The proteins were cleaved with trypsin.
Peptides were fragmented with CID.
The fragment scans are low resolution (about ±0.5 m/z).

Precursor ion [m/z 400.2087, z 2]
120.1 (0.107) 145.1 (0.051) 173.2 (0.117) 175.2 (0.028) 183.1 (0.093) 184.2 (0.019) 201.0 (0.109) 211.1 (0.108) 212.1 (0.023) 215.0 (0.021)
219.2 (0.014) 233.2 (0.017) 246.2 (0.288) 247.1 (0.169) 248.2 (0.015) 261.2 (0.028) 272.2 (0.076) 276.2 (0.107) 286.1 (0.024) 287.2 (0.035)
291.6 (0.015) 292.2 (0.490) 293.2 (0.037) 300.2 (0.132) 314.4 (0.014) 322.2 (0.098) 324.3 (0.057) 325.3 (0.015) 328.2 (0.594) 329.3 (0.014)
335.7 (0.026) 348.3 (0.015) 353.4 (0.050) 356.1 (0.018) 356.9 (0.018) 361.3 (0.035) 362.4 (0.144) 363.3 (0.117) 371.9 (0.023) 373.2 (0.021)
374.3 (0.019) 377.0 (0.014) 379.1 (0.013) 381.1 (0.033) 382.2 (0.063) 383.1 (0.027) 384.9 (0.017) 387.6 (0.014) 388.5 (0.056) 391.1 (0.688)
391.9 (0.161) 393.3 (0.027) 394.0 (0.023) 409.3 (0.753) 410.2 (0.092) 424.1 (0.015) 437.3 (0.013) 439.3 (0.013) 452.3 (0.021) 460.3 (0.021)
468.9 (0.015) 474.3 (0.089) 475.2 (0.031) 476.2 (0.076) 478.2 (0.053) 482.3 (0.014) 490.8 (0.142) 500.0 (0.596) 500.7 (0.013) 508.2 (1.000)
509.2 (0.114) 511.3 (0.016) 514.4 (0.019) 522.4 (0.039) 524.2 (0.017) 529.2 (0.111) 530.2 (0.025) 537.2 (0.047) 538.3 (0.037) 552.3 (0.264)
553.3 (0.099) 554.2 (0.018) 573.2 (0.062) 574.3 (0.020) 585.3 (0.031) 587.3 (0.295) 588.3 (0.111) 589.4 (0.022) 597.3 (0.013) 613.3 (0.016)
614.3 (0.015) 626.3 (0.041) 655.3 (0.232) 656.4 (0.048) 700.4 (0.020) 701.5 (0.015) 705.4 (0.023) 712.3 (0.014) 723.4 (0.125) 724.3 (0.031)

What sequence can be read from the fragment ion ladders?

The 2+ precursor at m/z 400.2087 corresponds to a neutral mass of 798.403 Da.

y series, read from the C-terminus, starting from water plus a proton (19.018):
y1 175.2: +156.2 = R
y2 322.2: +147.0 = F
y3 409.3: +87.1 = S
y4 508.2: +98.9 = V
y5 655.3: +147.1 = F
The whole peptide (MH+) lies 144.1 above the last y ion, matching a gap consistent with G + S

b ions read from the N-terminal end; the starting point is a proton (1.007):
b2 145.1: +144.1 = a gap consistent with G + S
b3 292.2: +147.1 = F
b? 478.2: +186.0 = a gap consistent with W, or A + D, or E + G, or S + V
Gap from the last b ion to MH+ - H2O: 303.2 = a gap consistent with F + R, or M(+15.99) + R

That gives <gap 144.1>FVSFR; these steps do not settle the rest.

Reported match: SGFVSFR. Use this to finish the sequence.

- SG: calculated 144.053, observed 144.1
Peptide mass: 798.402 Da (calculated).

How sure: 99%
Assigned peaks:
120.1: imm F
145.1: b2
175.2: y1
292.2: b3
322.2: y2
328.2: y5^2+
373.2: b4-H2O
409.3: y3
410.2: y3 isotope
478.2: b5
508.2: y4
509.2: y4 isotope
655.3: y5
656.4: y5 isotope